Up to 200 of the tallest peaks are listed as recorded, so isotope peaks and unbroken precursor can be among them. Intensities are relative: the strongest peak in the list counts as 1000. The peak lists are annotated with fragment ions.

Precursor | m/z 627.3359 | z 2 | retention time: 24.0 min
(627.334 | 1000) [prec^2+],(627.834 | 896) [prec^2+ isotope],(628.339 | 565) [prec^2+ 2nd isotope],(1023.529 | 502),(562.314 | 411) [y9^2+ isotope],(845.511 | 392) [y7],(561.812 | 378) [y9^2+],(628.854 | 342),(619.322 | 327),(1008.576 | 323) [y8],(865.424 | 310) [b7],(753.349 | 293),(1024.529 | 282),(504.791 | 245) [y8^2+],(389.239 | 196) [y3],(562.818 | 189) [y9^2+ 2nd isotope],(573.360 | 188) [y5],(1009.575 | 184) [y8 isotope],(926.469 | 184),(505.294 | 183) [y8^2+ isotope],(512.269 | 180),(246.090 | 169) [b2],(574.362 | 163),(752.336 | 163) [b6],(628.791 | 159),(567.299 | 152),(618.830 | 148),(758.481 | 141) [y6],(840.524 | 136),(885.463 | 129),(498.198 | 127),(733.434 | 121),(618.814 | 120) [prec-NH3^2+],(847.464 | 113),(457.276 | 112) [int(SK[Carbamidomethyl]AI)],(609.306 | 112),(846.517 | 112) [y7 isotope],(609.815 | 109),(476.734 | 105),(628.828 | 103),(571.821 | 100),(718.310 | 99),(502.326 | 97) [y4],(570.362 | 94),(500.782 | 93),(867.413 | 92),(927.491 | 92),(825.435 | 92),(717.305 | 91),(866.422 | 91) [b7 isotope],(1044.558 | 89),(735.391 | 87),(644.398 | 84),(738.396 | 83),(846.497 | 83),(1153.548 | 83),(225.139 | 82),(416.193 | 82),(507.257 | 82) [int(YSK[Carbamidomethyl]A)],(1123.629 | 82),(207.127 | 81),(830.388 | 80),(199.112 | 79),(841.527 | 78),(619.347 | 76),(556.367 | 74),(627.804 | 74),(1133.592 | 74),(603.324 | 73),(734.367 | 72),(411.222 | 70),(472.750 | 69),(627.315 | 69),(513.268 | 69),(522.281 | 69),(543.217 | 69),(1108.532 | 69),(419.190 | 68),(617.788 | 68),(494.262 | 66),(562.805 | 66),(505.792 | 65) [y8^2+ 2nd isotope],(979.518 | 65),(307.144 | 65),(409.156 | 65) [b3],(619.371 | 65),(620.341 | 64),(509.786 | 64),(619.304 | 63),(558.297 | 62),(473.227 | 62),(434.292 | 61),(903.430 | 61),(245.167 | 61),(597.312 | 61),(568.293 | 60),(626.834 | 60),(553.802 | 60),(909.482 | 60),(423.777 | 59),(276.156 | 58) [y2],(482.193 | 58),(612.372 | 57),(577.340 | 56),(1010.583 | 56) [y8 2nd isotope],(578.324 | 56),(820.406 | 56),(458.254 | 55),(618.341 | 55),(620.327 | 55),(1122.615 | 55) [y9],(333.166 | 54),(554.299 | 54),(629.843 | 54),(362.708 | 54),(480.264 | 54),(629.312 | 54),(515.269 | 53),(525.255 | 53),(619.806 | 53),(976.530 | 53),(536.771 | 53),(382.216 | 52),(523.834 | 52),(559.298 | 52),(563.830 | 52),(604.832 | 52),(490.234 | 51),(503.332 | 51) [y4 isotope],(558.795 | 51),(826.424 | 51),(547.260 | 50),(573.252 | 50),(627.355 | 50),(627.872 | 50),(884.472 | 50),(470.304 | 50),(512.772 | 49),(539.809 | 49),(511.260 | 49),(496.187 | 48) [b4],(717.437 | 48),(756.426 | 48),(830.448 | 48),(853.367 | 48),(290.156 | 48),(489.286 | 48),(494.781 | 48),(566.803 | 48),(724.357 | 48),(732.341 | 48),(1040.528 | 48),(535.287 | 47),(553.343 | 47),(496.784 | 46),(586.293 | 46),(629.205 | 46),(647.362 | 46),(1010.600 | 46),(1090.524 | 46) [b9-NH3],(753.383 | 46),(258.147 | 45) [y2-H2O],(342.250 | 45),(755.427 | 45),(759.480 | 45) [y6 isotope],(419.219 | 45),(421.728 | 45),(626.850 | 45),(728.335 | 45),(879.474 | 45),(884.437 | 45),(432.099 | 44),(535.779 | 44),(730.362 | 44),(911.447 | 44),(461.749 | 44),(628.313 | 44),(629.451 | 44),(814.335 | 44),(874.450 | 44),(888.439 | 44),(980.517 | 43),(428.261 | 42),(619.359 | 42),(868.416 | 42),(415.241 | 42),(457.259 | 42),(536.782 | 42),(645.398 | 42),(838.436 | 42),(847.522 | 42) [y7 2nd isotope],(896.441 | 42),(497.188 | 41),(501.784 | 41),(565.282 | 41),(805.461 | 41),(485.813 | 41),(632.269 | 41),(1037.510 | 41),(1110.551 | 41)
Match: MNYSK[Carbamidomethyl]AILEK (0.90)
Elemental formula: C55H92N14O17S
Intensity explained: 37%
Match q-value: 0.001
Observed mass: 1252.657 Da
Stretches of unproven order: E9-K10

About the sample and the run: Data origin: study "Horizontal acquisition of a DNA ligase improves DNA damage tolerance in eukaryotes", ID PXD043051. The sample material stems from Adineta vaga. The peptides result from digestion with trypsin. Acquired on timsTOF Pro.